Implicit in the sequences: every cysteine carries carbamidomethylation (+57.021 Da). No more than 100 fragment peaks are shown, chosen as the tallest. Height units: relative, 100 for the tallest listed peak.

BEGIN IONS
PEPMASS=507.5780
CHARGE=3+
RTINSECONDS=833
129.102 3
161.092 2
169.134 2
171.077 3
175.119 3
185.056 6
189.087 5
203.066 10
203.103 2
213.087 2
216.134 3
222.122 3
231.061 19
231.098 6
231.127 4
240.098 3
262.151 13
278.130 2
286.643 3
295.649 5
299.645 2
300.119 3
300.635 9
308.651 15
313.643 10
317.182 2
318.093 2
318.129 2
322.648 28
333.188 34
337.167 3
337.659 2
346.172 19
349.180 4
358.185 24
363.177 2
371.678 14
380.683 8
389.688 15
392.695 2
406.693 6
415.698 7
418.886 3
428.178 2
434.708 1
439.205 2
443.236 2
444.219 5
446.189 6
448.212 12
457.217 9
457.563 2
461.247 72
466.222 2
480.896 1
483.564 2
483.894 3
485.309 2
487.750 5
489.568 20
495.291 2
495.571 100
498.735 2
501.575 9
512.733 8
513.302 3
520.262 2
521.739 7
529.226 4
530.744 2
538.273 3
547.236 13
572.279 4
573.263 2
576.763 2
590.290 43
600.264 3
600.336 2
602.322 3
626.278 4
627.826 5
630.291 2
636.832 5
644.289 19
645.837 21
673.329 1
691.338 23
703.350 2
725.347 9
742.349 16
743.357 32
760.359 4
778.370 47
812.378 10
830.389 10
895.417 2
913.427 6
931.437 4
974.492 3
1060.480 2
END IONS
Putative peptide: DDSKTPVSTEQASR (confidence 0.99)
PTMs: none
Calculated mass: 1519.7114 Da
Error: +0.5 ppm
Observed mass: 1519.712 Da
Order taken from the database: none
Ions assigned: 461.247 is y4; 778.370 is y7; 590.290 is y5; 333.188 is y3; 743.357 is b7; 322.648 is b6^2+; 691.338 is y6; 645.837 is y12^2+; 231.061 is b2; 346.172 is y6^2+; 644.289 is b6; 389.688 is y7^2+; 262.151 is y2; 547.236 is b5; 313.643 is b6-H2O^2+; 203.066 is a2; 812.378 is b8-H2O; 830.389 is b8; 457.217 is b9-H2O^2+; 725.347 is b7-H2O; 501.575 is parent-H2O^3+; 380.683 is y7-H2O^2+; 521.739 is b10-H2O^2+; 415.698 is b8^2+; 446.189 is b4; 913.427 is b9-H2O; 406.693 is b8-H2O^2+; 231.098 is int TE; 444.219 is y4-NH3; 189.087 is int ST; 295.649 is y5^2+; 636.832 is y12-H2O^2+; 487.750 is y9^2+; 529.226 is b5-H2O; 760.359 is y7-H2O; 931.437 is b9; 231.127 is y4^2+; 626.278 is b6-H2O; 572.279 is y5-H2O; 300.119 is int STE-H2O; 216.134 is int SK; 175.119 is y1; 222.122 is y4-H2O^2+; 538.273 is y10^2+; 602.322 is y11^2+; 286.643 is y5-H2O^2+; 974.492 is y9; 337.167 is y6-H2O^2+; 171.077 is int ST-H2O; 428.178 is b4-H2O; 337.659 is y6-NH3^2+; 203.103 is int TE-CO; 161.092 is int ST-CO; 530.744 is b10^2+; 443.236 is y4-H2O; 1060.480 is b10; 363.177 is b7-H2O^2+; 318.093 is b3; 573.263 is y5-NH3; 317.182 is int SKT; 703.350 is y13^2+; 213.087 is int TE-H2O; 466.222 is b9^2+; 630.291 is b12^2+; 318.129 is int STE; 673.329 is y6-H2O

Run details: Experimental condition: run type: standard. Peptides were fragmented with HCD. These are synthetic peptides, not a digest.